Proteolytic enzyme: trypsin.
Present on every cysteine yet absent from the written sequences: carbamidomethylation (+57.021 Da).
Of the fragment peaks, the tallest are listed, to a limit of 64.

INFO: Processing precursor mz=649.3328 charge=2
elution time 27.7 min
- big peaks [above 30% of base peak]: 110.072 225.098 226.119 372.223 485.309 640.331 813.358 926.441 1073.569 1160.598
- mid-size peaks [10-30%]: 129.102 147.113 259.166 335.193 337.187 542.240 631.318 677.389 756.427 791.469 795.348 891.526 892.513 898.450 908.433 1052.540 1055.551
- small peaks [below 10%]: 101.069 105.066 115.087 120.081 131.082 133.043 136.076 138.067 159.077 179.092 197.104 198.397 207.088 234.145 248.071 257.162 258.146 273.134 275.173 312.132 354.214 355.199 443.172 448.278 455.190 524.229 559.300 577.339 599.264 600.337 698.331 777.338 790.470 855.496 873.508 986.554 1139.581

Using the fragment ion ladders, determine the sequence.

The uncharged mass of the precursor at m/z 649.3328 (2+) is 1296.651 Da.

y-ion series, C-terminus onward, starting at 19.018 (water plus a proton):
y1 147.113: +128.095 = K
y2 275.173: +128.060 = Q
y3 372.223: +97.050 = P
y4 485.309: +113.086 = L/I
y5 600.337: +115.028 = D
y ion 756.427: +156.090 = a gap that could be R, or G + V
y ion 855.496: +99.069 = V
y ion 1073.569: +218.073 = a gap that could be A + M(+15.99), or M + S
y ion 1160.598: +87.029 = S
Gap from the last y ion to MH+: 137.06 = H

Reading from the N-terminal end, the b series starts at a proton (1.007):
b2 225.098: +224.091 = a gap that could be H + S
b3 312.132: +87.034 = S
b4 443.172: +131.040 = M
b5 542.240: +99.068 = V
b6 599.264: +57.024 = G
b7 698.331: +99.067 = V
b8 813.358: +115.027 = D
b9 926.441: +113.083 = L/I
Taking water and the last b ion from MH+ leaves 353.21 = an unread stretch

Record: peptide HSSMVGVDLPQK, matched; mass 1296.650 Da, calculated. The ladders do not distinguish L from I.

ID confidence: 99%
Fragment ions: 372.223 [y3] | 110.072 [immonium H] | 225.098 [b2] | 813.358 [b8] | 485.309 [y4] | 640.331 [p-H2O(2+)] | 226.119 [internal-PQ] | 1160.598 [y11] | 1073.569 [y10] | 926.441 [b9] | 129.102 [y1-H2O] | 756.427 [y7] | 795.348 [b8-H2O] | 147.113 [y1] | 908.433 [b9-H2O] | 542.240 [b5] | 898.450 [a9] | 1055.551 [y10-H2O] | 443.172 [b4] | 600.337 [y5] | 197.104 [a2] | 258.146 [y2-NH3] | 855.496 [y8] | 698.331 [b7] | 207.088 [b2-H2O] | 275.173 [y2] | 599.264 [b6] | 355.199 [y3-NH3] | 354.214 [y3-H2O] | 524.229 [b5-H2O] | 312.132 [b3] | 257.162 [y2-H2O]